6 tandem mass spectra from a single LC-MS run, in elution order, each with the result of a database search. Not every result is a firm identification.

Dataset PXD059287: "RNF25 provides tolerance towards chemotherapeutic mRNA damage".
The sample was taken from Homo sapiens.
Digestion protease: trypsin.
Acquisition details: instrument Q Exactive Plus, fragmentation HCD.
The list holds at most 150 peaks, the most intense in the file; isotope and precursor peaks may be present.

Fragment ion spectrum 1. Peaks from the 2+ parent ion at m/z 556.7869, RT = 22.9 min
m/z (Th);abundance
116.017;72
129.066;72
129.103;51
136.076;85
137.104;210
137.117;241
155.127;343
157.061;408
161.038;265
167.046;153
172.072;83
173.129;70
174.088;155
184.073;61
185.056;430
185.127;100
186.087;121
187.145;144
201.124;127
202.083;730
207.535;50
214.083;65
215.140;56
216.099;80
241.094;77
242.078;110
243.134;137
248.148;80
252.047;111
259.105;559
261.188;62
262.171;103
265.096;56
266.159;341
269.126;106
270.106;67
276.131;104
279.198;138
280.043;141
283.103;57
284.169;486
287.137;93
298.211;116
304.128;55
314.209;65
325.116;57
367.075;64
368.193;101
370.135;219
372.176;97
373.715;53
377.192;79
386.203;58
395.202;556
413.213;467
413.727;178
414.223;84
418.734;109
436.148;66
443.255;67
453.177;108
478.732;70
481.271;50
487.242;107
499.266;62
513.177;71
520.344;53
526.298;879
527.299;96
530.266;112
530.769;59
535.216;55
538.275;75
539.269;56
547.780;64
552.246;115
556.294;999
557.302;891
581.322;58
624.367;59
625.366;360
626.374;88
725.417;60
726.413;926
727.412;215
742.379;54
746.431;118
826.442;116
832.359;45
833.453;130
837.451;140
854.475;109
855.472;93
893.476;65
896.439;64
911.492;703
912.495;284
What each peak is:
- y1-H2O, 137.12
- y1, 155.13
- internal NG, 172.07
- internal TV-CO, 173.13
- a2, 174.09
- b2-H2O, 184.07
- b2-NH3, 185.06
- internal GQ, 186.09
- internal TV, 201.12
- b2, 202.08
- internal IE-CO, 215.14
- b3-H2O, 241.09
- b3-NH3, 242.08
- internal IE, 243.13
- b3, 259.11
- y2-H2O, 266.16
- internal GQT-H2O, 269.13
- y2, 284.17
- internal GQT, 287.14
- internal TVI, 314.21
- b4-NH3, 370.14
- internal IEE, 372.18
- internal GQTV, 386.20
- y3-H2O, 395.20
- y3, 413.21
- y7-H2O^2, 418.73
- y4, 526.30
- y4 M+1, 527.30
- parent-H2O^2, 547.78
- y5, 625.37
- y5 M+1, 626.37
- y6, 726.41
- y6 M+1, 727.41
- y7-NH3, 837.45
- y7, 854.48
- y7 M+1, 855.47
- y8-H2O, 893.48
- y8, 911.49
- y8 M+1, 912.50
Top hit: SNGQTVIEEK[+8.0142], 0.99
PTMs: a heavy SILAC label on K10; Precursor mass error: -0.7 ppm; Backbone bonds with an ion: 8 of 9

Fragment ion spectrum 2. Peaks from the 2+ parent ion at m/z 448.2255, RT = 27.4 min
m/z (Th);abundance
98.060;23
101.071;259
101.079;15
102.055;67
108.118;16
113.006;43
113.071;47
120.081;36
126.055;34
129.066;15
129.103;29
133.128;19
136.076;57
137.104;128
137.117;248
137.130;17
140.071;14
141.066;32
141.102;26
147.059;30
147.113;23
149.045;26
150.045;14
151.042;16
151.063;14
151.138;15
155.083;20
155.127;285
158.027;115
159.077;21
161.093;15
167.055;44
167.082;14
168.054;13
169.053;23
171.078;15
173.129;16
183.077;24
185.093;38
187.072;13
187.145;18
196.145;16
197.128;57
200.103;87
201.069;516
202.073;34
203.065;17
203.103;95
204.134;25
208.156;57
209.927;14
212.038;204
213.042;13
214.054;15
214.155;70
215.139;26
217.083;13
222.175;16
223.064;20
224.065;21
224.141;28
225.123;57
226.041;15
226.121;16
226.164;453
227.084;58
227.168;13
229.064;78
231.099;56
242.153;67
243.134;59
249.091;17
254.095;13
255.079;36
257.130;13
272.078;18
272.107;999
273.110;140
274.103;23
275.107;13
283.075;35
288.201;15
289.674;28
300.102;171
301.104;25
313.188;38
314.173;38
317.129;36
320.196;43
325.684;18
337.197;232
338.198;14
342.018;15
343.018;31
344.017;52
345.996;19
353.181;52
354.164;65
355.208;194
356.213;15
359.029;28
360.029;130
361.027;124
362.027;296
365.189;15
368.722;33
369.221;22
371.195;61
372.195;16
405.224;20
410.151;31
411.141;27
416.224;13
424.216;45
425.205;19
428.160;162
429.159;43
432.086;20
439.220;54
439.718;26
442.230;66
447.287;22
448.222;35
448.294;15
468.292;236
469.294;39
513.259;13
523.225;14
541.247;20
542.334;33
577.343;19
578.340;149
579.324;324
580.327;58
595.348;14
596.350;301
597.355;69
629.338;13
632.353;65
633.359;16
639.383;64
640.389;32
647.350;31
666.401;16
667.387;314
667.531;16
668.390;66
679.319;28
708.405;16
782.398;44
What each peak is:
- Imm-Q, 101.07
- Imm-E, 102.06
- y1-H2O, 137.12
- y1, 155.13
- internal AQ, 200.10
- a1, 201.07
- a1 M+1, 202.07
- y2-H2O, 208.16
- internal IE-CO, 215.14
- internal IE-H2O, 225.12
- y2, 226.16
- y2 M+1, 227.17
- internal IE, 243.13
- a2, 272.11
- a2 M+1, 273.11
- y5-H2O^2, 289.67
- b2, 300.10
- b2 M+1, 301.10
- internal AQI, 313.19
- internal IEA, 314.17
- y6-NH3^2, 325.68
- y3-H2O, 337.20
- y3-H2O M+1, 338.20
- internal QIE-H2O, 353.18
- y3, 355.21
- y3 M+1, 356.21
- internal QIE, 371.20
- internal QIE M+1, 372.20
- b3-H2O, 410.15
- b3, 428.16
- parent-H2O^2, 439.22
- parent-H2O^2 M+1, 439.72
- internal AQIE, 442.23
- y4, 468.29
- y4 M+1, 469.29
- b4, 541.25
- y5-H2O, 578.34
- y5-NH3, 579.32
- y5-NH3 M+1, 580.33
- y5, 596.35
- y5 M+1, 597.36
- y6, 667.39
- y6 M+1, 668.39
Top hit: C[+125.0477]AQIEAK[+8.0142], 0.90
Species: Homo sapiens

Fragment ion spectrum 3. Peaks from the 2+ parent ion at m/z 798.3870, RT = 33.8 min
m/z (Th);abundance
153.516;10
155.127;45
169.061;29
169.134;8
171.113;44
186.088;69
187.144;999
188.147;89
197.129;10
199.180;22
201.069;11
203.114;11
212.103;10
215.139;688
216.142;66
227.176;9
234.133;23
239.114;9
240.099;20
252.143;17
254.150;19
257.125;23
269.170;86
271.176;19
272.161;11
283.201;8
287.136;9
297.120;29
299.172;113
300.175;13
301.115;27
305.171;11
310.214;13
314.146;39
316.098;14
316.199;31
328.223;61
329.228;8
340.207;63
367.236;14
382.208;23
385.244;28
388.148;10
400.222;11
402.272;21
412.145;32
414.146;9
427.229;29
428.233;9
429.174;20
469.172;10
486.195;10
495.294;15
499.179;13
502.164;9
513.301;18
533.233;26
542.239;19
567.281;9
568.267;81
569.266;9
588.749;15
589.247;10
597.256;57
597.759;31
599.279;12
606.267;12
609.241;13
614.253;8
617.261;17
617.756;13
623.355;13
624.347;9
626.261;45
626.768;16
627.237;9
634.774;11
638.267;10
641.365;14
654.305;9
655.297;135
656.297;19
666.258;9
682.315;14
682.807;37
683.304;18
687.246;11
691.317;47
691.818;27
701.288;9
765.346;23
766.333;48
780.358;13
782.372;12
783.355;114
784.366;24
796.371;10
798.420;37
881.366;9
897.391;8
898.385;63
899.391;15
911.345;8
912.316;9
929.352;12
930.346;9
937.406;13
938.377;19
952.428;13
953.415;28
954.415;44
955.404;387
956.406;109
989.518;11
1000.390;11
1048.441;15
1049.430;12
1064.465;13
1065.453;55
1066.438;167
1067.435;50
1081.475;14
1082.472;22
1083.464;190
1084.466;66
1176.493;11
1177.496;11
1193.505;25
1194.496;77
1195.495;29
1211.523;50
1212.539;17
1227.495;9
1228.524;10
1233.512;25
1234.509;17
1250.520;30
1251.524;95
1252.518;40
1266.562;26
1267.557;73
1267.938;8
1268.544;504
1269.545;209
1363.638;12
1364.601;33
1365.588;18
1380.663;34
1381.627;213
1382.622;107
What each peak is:
- y1, 155.13
- internal IG, 171.11
- internal GQ, 186.09
- a2, 187.14
- a2 M+1, 188.15
- b2-H2O, 197.13
- internal II-CO, 199.18
- b2, 215.14
- b2 M+1, 216.14
- internal II, 227.18
- y2-NH3, 252.14
- internal QQ, 257.13
- y2, 269.17
- internal IGQ, 299.17
- internal IGQ M+1, 300.18
- internal QGD, 301.12
- b3-H2O, 310.21
- internal GQQ, 314.15
- internal SC[+125.0477], 316.10
- b3, 328.22
- b3 M+1, 329.23
- y3, 340.21
- b4-H2O, 367.24
- b4, 385.24
- internal GDQS, 388.15
- internal C[+125.0477]AN, 414.15
- internal IGQQ, 427.23
- internal IGQQ M+1, 428.23
- internal QQGD, 429.17
- b5-H2O, 495.29
- b5, 513.30
- y9-H2O^2, 533.23
- y9^2, 542.24
- y4, 568.27
- y4 M+1, 569.27
- y10-H2O^2, 597.26
- y10-H2O^2 M+1, 597.76
- y10^2, 606.27
- b6-H2O, 623.36
- y11-NH3^2, 626.26
- y11-NH3^2 M+1, 626.77
- y11^2, 634.77
- y5-NH3, 638.27
- b6, 641.37
- y5, 655.30
- y5 M+1, 656.30
- y12-H2O^2, 682.32
- y12-NH3^2, 682.81
- y12-NH3^2 M+1, 683.30
- y12^2, 691.32
- y12^2 M+1, 691.82
- y6-H2O, 765.35
- y6-NH3, 766.33
- y6, 783.36
- y7, 898.39
- y7 M+1, 899.39
- y8-NH3, 938.38
- y8, 955.40
- y8 M+1, 956.41
- y9-H2O, 1065.45
- y9-NH3, 1066.44
- y9-NH3 M+1, 1067.44
- y9, 1083.46
- y9 M+1, 1084.47
- y10-H2O, 1193.51
- y10-NH3, 1194.50
- y10-NH3 M+1, 1195.50
- y10, 1211.52
- y11-NH3, 1251.52
- y11-NH3 M+1, 1252.52
- y11, 1268.54
- y11 M+1, 1269.55
- y12-NH3, 1364.60
- y12, 1381.63
- y12 M+1, 1382.62
Top hit: TIIGQQGDQSC[+125.0477]ANK[+8.0142], 0.90
Species: Homo sapiens

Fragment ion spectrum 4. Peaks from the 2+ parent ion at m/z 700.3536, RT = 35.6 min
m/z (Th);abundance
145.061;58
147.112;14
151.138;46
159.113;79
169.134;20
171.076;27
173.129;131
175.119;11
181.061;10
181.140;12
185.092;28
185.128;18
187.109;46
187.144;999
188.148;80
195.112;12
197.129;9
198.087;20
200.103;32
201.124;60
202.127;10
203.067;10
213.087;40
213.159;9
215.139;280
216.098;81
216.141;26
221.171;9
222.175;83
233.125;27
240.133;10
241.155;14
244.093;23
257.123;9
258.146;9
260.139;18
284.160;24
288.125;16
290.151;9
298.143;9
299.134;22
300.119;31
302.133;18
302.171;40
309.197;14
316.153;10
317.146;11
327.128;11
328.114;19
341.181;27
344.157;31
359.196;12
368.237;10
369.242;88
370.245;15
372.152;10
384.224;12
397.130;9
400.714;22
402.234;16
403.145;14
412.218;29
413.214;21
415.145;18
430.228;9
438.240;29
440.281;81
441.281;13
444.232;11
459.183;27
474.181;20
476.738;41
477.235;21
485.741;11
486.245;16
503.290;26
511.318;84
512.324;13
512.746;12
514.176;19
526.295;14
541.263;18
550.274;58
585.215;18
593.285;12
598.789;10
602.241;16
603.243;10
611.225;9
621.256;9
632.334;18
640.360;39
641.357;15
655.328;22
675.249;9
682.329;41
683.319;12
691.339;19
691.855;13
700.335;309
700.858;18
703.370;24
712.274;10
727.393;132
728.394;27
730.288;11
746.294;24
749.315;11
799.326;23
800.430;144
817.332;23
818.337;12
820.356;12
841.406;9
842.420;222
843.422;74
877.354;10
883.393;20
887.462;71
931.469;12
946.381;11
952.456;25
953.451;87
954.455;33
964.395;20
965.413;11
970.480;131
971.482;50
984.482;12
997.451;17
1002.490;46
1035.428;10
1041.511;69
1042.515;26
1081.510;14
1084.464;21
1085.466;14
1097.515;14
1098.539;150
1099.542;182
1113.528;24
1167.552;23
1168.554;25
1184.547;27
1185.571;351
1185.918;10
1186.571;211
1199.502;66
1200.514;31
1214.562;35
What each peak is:
- internal SG, 145.06
- y1, 151.14
- internal LS-CO, 173.13
- a2, 187.14
- a2 M+1, 188.15
- b2-H2O, 197.13
- internal SGA-H2O, 198.09
- internal AQ, 200.10
- internal LS, 201.12
- internal LS M+1, 202.13
- internal DS, 203.07
- b2, 215.14
- internal SGA, 216.10
- b2 M+1, 216.14
- y2, 222.18
- internal LSG-H2O, 240.13
- internal QD, 244.09
- internal GAQ, 257.12
- internal LSG, 258.15
- b3-H2O, 284.16
- internal AAF, 290.15
- b3, 302.17
- b4-H2O, 341.18
- internal SGAQ, 344.16
- b4, 359.20
- y3, 369.24
- y3 M+1, 370.25
- internal GAQD, 372.15
- a5, 402.23
- internal DSEA, 403.15
- b5-H2O, 412.22
- b5, 430.23
- y4, 440.28
- y4 M+1, 441.28
- y9-H2O^2, 476.74
- y9-H2O^2 M+1, 477.24
- y9^2, 485.74
- y5, 511.32
- y5 M+1, 512.32
- y10-NH3^2, 512.75
- b6-NH3, 541.26
- y12^2, 593.29
- y6, 640.36
- y7, 727.39
- y7 M+1, 728.39
- y8, 842.42
- y8 M+1, 843.42
- y9-NH3, 953.45
- y9-NH3 M+1, 954.46
- y9, 970.48
- y9 M+1, 971.48
- y10, 1041.51
- y10 M+1, 1042.52
- y11-NH3, 1081.51
- y11, 1098.54
- y11 M+1, 1099.54
- y12-H2O, 1167.55
- y12-H2O M+1, 1168.55
- y12, 1185.57
- y12 M+1, 1186.57
Top hit: TLSGAQDSEAAFAK[+4.0251], 0.99
PTMs: a SILAC label on K14; Precursor mass error: -0.2 ppm; Backbone bonds with an ion: 12 of 13; Species: Homo sapiens

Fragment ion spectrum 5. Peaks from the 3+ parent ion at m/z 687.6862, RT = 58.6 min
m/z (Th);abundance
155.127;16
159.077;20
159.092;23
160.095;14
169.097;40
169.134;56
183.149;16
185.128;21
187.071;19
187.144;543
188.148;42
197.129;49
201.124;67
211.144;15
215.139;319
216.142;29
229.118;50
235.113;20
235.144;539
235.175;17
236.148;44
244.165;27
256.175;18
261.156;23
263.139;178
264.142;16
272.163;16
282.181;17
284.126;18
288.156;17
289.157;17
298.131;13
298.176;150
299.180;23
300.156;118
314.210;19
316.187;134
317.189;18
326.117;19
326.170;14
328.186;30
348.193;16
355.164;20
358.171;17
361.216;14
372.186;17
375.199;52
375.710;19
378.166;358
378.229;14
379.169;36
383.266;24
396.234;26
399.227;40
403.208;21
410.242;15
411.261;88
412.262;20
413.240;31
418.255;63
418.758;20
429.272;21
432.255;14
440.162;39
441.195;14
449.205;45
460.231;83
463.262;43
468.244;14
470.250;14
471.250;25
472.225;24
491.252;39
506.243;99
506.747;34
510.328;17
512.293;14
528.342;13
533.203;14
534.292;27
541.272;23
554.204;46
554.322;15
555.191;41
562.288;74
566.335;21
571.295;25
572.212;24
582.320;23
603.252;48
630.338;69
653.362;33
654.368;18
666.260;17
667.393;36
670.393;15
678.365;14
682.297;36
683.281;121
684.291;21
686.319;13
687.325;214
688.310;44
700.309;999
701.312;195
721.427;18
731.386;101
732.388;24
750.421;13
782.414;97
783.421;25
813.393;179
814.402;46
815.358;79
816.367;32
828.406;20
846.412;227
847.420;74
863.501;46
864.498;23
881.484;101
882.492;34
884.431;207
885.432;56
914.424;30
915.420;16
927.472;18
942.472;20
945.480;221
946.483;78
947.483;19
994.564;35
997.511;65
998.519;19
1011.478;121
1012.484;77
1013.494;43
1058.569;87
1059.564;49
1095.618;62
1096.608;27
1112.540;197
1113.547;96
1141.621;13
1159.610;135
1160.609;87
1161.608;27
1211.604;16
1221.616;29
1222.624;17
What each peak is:
- a2, 159.08
- b2, 187.07
- y2, 244.17
- b3, 284.13
- b4, 355.16
- y7-NH3^2, 449.21
- b8-NH3^2, 460.23
- b5, 468.24
- y3, 472.23
- y8^2, 506.24
- y8^2 M+1, 506.75
- y4, 571.30
- y6, 815.36
- y6 M+1, 816.37
- y7, 914.42
- y7 M+1, 915.42
- y8, 1011.48
- y8 M+1, 1012.48
- y8 M+2, 1013.49
- y10, 1221.62
- y10 M+1, 1222.62
Top hit: ADPAIK[+114.0429]EPLPVEDVC[+125.0477]PK picked at isotope +1, 0.65

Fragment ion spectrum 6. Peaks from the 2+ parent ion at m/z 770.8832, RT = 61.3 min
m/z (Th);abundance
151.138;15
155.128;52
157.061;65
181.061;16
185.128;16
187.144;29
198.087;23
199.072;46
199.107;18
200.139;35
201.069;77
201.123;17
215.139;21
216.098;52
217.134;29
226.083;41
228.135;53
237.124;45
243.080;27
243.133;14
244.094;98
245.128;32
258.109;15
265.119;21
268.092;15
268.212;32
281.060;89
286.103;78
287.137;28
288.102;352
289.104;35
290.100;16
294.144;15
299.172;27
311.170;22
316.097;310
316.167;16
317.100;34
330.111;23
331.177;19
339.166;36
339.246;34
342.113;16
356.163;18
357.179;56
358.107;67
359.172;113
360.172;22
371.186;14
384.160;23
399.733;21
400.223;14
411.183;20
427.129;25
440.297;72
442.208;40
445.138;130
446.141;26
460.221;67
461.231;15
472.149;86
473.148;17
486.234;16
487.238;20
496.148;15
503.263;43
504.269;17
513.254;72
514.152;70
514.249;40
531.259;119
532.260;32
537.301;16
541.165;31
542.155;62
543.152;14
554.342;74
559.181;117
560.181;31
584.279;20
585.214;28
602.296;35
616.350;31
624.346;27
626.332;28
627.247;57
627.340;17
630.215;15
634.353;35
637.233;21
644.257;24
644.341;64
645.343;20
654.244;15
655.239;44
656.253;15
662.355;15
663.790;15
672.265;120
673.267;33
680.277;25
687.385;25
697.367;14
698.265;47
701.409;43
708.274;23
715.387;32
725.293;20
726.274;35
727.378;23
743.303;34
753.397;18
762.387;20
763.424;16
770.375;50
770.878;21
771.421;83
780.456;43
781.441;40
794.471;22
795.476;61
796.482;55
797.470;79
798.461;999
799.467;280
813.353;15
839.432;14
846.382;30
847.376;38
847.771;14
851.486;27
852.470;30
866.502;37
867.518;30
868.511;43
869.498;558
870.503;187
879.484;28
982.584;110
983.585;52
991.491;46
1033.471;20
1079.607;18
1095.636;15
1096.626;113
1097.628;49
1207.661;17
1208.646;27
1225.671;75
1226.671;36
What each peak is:
- y1, 155.13
- internal LA, 185.13
- internal NT-H2O, 198.09
- internal NL-CO, 200.14
- internal NT, 216.10
- internal PF-CO, 217.13
- internal EN-H2O, 226.08
- internal NL, 228.14
- internal EN, 244.09
- internal PF, 245.13
- y2, 268.21
- internal NTA, 287.14
- a2, 288.10
- a2 M+1, 289.10
- internal NLA, 299.17
- b2, 316.10
- internal APF, 316.17
- b2 M+1, 317.10
- internal C[+125.0477]E-CO, 330.11
- internal ENL-H2O, 339.17
- y3, 339.25
- internal ENL, 357.18
- internal C[+125.0477]E, 358.11
- internal PFN, 359.17
- internal PFN M+1, 360.17
- y7^2, 399.73
- internal NTAL, 400.22
- b3-H2O, 427.13
- y4, 440.30
- b3, 445.14
- b3 M+1, 446.14
- internal PFNT, 460.22
- internal C[+125.0477]EN, 472.15
- internal PFNTA, 531.26
- internal PFNTA M+1, 532.26
- b4-H2O, 541.17
- b4-NH3, 542.16
- y5, 554.34
- b4, 559.18
- b4 M+1, 560.18
- internal PFNTAL, 644.34
- internal PFNTAL M+1, 645.34
- b5-NH3, 655.24
- b5, 672.27
- b5 M+1, 673.27
- y6, 701.41
- b6-H2O, 725.29
- b6-NH3, 726.27
- b6, 743.30
- parent^2, 770.88
- y7-H2O, 780.46
- y7-NH3, 781.44
- y7, 798.46
- y7 M+1, 799.47
- y8-H2O, 851.49
- y8-NH3, 852.47
- y8, 869.50
- y8 M+1, 870.50
- y9, 982.58
- y9 M+1, 983.59
- y10-NH3, 1079.61
- y10, 1096.63
- y10 M+1, 1097.63
- y11-H2O, 1207.66
- y11-NH3, 1208.65
- y11, 1225.67
- y11 M+1, 1226.67
Top hit: SC[+125.0477]ENLAPFNTALK[+8.0142], 0.90
Species: Homo sapiens